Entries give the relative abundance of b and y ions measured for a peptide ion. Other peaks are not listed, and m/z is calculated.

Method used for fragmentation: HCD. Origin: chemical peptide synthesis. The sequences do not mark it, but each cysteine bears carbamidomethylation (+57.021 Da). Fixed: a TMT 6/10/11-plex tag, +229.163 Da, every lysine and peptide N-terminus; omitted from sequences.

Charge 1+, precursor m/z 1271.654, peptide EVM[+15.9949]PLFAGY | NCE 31
239.103 3 "y2"; 310.140 2 "y3"; 359.213 58 "b1"; 457.208 5 "y4"; 458.281 100 "b2"; 605.317 83 "b3";
667.345 29 "y6"; 702.369 8 "b4"; 814.380 2 "y7"; 815.453 39 "b5"; 962.522 41 "b6"; 1033.559 24 "b7";
1090.580 8 "b8"

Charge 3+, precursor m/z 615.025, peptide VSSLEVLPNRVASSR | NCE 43
175.119 51 "y1"; 262.151 6 "y2"; 329.239 24 "b1"; 338.198 4 "y6++"; 349.183 7 "y3"; 416.271 14 "b2";
420.220 14 "y4"; 443.746 13 "y8++"; 500.288 6 "y9++"; 503.303 42 "b3"; 519.289 19 "y5"; 549.823 18 "y10++";
614.344 3 "y11++"; 616.387 40 "b4"; 662.893 4 "b10++"; 670.886 2 "y12++"; 714.402 4 "y13++"; 745.429 100 "b5";
757.918 14 "y14++"; 789.433 2 "y7"; 834.978 7 "b14++"; 844.498 45 "b6"; 886.485 6 "y8"; 957.582 6 "b7";
999.569 2 "y9"

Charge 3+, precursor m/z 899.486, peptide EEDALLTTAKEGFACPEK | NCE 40
301.689 1 "y3++"; 359.213 28 "b1"; 376.276 54 "y1"; 488.255 21 "b2"; 602.371 74 "y3"; 603.282 100 "b3";
674.319 63 "b4"; 762.402 35 "y4"; 765.943 11 "b10++"; 787.404 62 "b5"; 797.937 5 "y10++"; 830.464 9 "b11++";
833.439 19 "y5"; 848.461 4 "y11++"; 858.975 11 "b12++"; 898.984 5 "y12++"; 900.488 41 "b6"; 932.509 9 "b13++";
955.526 5 "y13++"; 968.027 7 "b14++"; 980.507 7 "y6"; 1001.535 12 "b7"; 1012.069 2 "y14++"; 1037.529 22 "y7";
1047.587 4 "y15++"; 1102.583 5 "b8"; 1161.090 2 "b17++"; 1166.571 13 "y8"; 1169.622 3 "y17++"; 1173.620 6 "b9";
1523.829 3 "y9"; 1530.878 1 "b10"; 1594.866 2 "y10"; 1796.962 2 "y12"

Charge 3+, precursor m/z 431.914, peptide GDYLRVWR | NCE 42
175.119 44 "y1"; 287.192 9 "b1"; 308.688 1 "y4++"; 361.198 19 "y2"; 365.230 3 "y5++"; 402.219 100 "b2";
417.737 16 "b5++"; 446.761 17 "y6++"; 460.267 24 "y3"; 467.271 2 "b6++"; 565.282 28 "b3"; 678.366 6 "b4"

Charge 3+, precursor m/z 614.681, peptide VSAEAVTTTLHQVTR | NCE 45
175.119 23 "y1"; 276.167 5 "y2"; 320.680 9 "y5++"; 329.239 18 "b1"; 375.235 8 "y3"; 416.271 17 "b2";
478.270 1 "y8++"; 487.308 33 "b3"; 503.294 19 "y4"; 616.350 100 "b4"; 640.353 23 "y5"; 687.387 75 "b5";
753.437 11 "y6"; 786.456 15 "b6"; 854.484 9 "y7"; 887.504 3 "b7"; 955.532 8 "y8"; 1056.580 8 "y9";
1155.648 2 "y10"

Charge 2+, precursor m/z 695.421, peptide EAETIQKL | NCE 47
359.213 100 "b1"; 430.250 48 "b2"; 489.360 31 "y2"; 559.292 97 "b3"; 617.418 21 "y3"; 660.340 83 "b4";
730.502 5 "y4"; 773.424 17 "b5"; 831.550 5 "y5"; 901.483 9 "b6"; 960.593 3 "y6"; 1031.630 2 "y7"

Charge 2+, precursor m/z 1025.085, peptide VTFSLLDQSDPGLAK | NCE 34
329.239 27 "b1"; 376.276 48 "y1"; 430.286 22 "b2"; 447.313 21 "y2"; 560.397 4 "y3"; 577.355 14 "b3";
617.418 4 "y4"; 664.387 27 "b4"; 714.471 100 "y5"; 777.471 17 "b5"; 829.498 4 "y6"; 890.555 10 "b6";
916.530 4 "y7"; 1005.582 19 "b7"; 1044.589 6 "y8"; 1133.640 5 "b8"; 1159.616 5 "y9"; 1220.672 2 "b9";
1272.700 2 "y10"; 1335.699 13 "b10"; 1472.816 2 "y12"

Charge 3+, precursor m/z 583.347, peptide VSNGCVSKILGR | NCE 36
175.119 76 "y1"; 232.140 14 "y2"; 329.239 36 "b1"; 345.224 10 "y3"; 416.271 12 "b2"; 451.803 6 "y6++";
458.309 9 "y4"; 501.337 8 "y7++"; 530.314 16 "b3"; 587.335 22 "b4"; 609.863 14 "y9++"; 645.866 70 "b8++";
666.885 16 "y10++"; 702.408 59 "b9++"; 710.401 100 "y11++"; 747.366 33 "b5"; 758.950 29 "b10++"; 787.460 75 "b11++";
846.434 7 "b6"; 902.598 12 "y6"; 933.466 6 "b7"; 1001.667 6 "y7"; 1419.794 11 "y11"